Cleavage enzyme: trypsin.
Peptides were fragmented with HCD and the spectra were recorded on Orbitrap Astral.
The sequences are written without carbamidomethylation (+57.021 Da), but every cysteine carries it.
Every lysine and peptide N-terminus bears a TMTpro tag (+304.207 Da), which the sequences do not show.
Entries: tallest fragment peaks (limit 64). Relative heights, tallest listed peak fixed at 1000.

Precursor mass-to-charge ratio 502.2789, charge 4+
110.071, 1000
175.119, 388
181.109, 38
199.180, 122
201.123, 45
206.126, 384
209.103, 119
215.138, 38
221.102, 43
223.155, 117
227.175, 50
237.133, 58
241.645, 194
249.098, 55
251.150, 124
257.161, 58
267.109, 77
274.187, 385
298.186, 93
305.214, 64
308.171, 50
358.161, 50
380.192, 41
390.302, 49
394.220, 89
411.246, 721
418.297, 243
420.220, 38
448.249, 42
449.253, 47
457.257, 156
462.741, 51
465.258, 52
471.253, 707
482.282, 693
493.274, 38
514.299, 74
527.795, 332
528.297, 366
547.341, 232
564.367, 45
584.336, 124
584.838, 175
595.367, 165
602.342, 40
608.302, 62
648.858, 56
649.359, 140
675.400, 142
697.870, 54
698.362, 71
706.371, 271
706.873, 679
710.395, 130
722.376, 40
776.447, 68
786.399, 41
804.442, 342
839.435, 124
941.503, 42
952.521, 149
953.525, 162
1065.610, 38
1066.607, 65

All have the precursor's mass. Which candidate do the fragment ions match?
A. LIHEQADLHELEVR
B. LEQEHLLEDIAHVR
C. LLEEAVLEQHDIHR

B, which is LEQEHLLEDIAHVR. Count of matched b and y ions: 4 for A, 23 for B and 2 for C.

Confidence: 0.99
Marked peaks:
175.119 → y1
274.187 → y2
411.246 → y3
206.126 → y3^2
482.282 → y4
241.645 → y4^2
595.367 → y5
298.186 → y5^2
710.395 → y6
839.435 → y7
420.220 → y7^2
952.521 → y8
1065.610 → y9
418.297 → b1
547.341 → b2
675.400 → b3
804.442 → b4
941.503 → b5
471.253 → b5^2
527.795 → b6^2
584.336 → b7^2
648.858 → b8^2
706.371 → b9^2
257.161 → y2-NH3
394.220 → y3-NH3
465.258 → y4-NH3
786.399 → y13-NH3^2
462.741 → b5-NH3^2
390.302 → a1
776.447 → a4
181.109 → int AH-CO
199.180 → int LL-CO
209.103 → int AH
223.155 → int HL-CO
227.175 → int LL
237.133 → int HV
249.098 → int EH-H2O
251.150 → int HL
267.109 → int EH
308.171 → int AHV
358.161 → int LED
380.192 → int EHL
493.274 → int EHLL
110.071 → Imm-H
305.214 → intact tag
528.297 → b6^2 M+1
584.838 → b7^2 M+1
953.525 → y8 M+1